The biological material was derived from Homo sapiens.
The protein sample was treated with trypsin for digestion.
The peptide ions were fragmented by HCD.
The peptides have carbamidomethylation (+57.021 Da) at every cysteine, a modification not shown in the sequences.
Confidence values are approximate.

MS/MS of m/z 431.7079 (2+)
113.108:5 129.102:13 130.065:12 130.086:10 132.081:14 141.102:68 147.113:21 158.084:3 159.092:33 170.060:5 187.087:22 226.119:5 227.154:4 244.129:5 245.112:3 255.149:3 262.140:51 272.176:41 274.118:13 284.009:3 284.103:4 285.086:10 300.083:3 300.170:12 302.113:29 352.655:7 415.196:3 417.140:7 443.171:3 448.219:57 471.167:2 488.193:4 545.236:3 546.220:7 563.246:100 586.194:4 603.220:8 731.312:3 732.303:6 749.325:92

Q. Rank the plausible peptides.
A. LWDWDK [99%]

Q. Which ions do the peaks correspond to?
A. {"y1-H2O": 129.102, "y1-NH3": 130.086, "y1": 147.113, "imm(W)": 159.092, "y2-H2O": 244.129, "y2-NH3": 245.112, "y2": 262.140, "a2": 272.176, "int WD-CO": 274.118, "b2": 300.170, "int WD": 302.113, "b3": 415.196, "int DWD": 417.140, "y3": 448.219, "int WDW": 488.193, "y4-H2O": 545.236, "y4-NH3": 546.220, "y4": 563.246, "int WDWD": 603.220, "y5-H2O": 731.312, "y5-NH3": 732.303, "y5": 749.325}

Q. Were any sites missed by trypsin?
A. There are none.